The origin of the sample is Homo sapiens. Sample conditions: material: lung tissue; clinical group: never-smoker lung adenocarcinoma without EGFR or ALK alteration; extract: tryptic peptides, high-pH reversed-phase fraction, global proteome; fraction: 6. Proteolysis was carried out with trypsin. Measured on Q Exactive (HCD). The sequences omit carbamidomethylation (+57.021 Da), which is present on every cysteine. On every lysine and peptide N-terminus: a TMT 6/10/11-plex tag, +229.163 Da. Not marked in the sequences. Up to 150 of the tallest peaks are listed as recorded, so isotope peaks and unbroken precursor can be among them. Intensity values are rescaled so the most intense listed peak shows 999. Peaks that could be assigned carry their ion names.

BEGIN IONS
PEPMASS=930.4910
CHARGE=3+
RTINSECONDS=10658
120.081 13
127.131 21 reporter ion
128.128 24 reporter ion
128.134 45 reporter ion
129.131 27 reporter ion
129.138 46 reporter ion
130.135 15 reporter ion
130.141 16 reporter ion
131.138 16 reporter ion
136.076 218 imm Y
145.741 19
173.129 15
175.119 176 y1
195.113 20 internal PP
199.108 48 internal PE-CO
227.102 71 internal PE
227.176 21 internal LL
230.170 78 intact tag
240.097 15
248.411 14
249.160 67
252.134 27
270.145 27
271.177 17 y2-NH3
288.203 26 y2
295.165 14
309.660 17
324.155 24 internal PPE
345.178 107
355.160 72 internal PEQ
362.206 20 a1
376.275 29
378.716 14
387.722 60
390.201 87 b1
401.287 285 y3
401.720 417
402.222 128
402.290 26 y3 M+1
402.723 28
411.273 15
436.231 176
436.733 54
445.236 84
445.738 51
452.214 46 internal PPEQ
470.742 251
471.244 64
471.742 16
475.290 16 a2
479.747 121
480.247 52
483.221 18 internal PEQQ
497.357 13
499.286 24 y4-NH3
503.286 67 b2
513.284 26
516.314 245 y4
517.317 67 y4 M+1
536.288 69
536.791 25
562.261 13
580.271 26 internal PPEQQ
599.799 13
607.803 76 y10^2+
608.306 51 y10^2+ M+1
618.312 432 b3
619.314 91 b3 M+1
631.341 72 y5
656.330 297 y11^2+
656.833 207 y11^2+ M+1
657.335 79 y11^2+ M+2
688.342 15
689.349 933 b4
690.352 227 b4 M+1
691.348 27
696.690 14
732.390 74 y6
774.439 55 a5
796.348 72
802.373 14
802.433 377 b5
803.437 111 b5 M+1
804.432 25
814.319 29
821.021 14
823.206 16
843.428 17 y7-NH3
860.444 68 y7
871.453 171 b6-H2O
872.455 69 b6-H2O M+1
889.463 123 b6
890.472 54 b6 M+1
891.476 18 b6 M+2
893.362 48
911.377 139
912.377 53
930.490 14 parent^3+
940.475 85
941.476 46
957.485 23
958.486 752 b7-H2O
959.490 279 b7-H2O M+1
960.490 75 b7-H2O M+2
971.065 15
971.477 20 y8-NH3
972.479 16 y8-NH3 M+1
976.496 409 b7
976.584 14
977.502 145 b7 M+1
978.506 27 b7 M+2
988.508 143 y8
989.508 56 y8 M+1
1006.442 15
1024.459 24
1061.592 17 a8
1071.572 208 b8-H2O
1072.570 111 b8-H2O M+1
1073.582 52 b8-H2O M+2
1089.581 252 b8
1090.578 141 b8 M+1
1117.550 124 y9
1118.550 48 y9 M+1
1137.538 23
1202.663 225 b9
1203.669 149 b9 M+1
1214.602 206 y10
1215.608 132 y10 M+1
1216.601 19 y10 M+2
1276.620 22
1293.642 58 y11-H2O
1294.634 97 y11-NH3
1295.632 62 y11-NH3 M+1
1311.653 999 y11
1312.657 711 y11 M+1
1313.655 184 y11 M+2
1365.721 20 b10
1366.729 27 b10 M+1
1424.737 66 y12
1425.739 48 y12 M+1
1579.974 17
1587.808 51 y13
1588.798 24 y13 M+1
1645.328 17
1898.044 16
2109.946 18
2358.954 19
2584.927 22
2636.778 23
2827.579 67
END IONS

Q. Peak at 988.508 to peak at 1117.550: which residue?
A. Observed difference: 129.042. Matching residue: glutamate (E). Residue mass: 129.043.

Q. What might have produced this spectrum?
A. CLDAISSLLYLPPEQQTDDLLR (99%)

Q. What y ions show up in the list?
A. y1, y2, y3, y4, y5, y6, y7, y8, y9, y10, y11, y12 and y13.

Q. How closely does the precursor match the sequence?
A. With a calculated m/z of 930.4913, the error comes to -0.3 ppm.

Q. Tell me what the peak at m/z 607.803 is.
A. m/z 607.803 represents y10^2+, namely the last 10 residues (PEQQTDDLLR), charge 2+.

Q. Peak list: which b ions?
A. b1, b2, b3, b4, b5, b6, b7, b8, b9 and b10.